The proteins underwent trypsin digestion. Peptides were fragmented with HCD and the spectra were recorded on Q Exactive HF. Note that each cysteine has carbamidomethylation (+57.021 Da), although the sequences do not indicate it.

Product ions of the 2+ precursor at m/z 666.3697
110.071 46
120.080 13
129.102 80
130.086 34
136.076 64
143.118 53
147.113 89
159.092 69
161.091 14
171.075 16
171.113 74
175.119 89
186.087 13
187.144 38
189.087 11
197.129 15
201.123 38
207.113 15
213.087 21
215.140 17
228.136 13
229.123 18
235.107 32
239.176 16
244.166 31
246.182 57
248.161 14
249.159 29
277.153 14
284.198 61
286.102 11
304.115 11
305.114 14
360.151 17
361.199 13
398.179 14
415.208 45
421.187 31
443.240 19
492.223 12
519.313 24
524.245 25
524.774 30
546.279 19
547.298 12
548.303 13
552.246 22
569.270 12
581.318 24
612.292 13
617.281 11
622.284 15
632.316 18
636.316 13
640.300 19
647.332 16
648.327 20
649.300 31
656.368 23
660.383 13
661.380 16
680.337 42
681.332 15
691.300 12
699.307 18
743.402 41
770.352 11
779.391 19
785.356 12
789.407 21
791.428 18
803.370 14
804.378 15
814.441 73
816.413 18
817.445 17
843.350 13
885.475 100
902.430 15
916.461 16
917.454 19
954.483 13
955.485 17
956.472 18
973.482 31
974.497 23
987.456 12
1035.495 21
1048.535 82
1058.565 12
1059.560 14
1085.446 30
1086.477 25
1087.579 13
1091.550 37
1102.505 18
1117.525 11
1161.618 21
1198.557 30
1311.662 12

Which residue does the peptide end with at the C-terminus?
It is lysine (K).

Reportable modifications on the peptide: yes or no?
No modification to report.

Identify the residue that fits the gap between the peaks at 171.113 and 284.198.
Taking the difference yields 113.085, in agreement with leucine or isoleucine (L/I), residue mass 113.084.

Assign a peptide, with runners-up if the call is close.
GLLYAASHSSVVK
Match probability: 0.99

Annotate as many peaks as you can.
y9 885.475
y1 147.113
y10 1048.535
y1-H2O 129.102
b2 171.113
y8 814.441
Imm-Y 136.076
b3 284.198
y2 246.182
a2 143.118
Imm-H 110.071
y7 743.402
y1-NH3 130.086
y10++ 524.774
y11++ 581.318
y5 519.313
y6 656.368
y11 1161.618
y9++ 443.240

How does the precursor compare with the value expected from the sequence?
The theoretical m/z is 666.3695, which gives an error of +0.3 ppm.

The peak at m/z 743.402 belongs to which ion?
The ion y7 gives the peak at m/z 743.402; it corresponds to the last 7 residues (SHSSVVK), charge 1+.

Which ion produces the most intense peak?
The peak at m/z 885.475 belongs to y9, i.e. the last 9 residues (AASHSSVVK), charge 1+.

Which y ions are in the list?
y1, y2, y5, y6, y7, y8, y9, y10 and y11.